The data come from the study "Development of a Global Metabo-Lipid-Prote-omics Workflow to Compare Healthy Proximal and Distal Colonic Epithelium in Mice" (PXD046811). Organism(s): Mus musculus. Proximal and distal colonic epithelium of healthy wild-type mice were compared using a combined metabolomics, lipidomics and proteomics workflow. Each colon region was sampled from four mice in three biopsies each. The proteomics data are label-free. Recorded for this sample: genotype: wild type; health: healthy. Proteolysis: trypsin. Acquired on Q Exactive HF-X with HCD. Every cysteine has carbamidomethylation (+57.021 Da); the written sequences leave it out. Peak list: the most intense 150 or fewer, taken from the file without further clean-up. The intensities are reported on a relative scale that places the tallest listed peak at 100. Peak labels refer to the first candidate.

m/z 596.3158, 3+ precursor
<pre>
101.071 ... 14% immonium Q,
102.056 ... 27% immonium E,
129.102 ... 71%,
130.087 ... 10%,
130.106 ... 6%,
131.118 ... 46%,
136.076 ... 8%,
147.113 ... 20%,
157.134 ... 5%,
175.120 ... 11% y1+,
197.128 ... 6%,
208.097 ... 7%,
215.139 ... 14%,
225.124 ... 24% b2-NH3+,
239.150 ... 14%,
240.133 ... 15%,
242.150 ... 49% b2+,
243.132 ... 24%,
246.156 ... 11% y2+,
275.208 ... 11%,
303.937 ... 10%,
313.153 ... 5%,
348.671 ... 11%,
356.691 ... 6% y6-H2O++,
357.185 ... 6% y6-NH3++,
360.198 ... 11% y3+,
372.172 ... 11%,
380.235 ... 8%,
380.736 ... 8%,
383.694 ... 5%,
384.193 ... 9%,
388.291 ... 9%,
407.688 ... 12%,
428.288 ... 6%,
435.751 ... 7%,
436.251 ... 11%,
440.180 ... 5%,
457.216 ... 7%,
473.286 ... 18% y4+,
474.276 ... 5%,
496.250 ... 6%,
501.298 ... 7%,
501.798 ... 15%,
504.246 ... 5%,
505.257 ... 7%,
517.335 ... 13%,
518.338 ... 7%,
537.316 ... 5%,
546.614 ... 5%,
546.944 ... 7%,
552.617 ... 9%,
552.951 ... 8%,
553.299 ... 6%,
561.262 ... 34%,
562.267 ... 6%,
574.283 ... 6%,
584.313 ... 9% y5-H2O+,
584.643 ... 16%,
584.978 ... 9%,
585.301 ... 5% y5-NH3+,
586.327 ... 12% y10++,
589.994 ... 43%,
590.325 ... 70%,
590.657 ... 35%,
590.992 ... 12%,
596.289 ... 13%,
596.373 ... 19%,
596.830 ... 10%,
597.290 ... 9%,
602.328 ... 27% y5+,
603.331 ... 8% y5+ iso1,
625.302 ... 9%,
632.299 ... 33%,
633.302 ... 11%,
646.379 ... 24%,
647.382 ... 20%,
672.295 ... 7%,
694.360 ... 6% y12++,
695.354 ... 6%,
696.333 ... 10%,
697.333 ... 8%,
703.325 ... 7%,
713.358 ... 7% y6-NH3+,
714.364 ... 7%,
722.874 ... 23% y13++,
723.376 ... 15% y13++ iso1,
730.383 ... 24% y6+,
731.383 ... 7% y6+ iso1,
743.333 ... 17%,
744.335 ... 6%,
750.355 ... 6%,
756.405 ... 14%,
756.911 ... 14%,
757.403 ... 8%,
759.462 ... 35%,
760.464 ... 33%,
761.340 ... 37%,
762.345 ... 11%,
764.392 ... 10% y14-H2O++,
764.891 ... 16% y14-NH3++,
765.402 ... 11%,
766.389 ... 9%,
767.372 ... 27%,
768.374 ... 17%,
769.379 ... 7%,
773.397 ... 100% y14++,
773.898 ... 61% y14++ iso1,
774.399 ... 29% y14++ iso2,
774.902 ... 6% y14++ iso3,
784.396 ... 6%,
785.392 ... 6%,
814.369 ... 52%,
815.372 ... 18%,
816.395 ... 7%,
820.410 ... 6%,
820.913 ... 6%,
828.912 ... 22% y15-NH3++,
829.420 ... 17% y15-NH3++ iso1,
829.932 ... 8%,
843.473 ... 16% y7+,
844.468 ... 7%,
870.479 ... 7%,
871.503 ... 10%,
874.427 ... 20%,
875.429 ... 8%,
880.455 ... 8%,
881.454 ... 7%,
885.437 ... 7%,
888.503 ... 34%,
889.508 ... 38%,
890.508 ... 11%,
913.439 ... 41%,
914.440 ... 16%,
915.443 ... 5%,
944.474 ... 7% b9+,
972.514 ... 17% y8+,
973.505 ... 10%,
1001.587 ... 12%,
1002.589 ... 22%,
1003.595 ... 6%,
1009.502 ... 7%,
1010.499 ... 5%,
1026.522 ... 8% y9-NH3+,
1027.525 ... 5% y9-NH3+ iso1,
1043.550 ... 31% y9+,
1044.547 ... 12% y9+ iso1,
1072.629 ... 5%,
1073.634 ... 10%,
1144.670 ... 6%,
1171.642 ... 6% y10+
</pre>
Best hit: LQTGSEKAELQELNAR, confident
PTMs: none
Formula: C74H127N23O28
Monoisotopic mass: 1785.9221 Da
Error: +1.9 ppm
Share of listed intensity explained: 30%
Backbone bonds with an ion: 13 of 15
Neutral mass: 1785.926 Da
Probably co-isolated: QKQQEAALELEELKK/3 at m/z 595.66, with y1+ 147.113, y2+ 275.208, y3+ 388.291, y4+ 517.335, y5+ 646.379, y6+ 759.462, b7+ 784.396, y7+ 888.503, y8+ 1001.587, y9+ 1072.629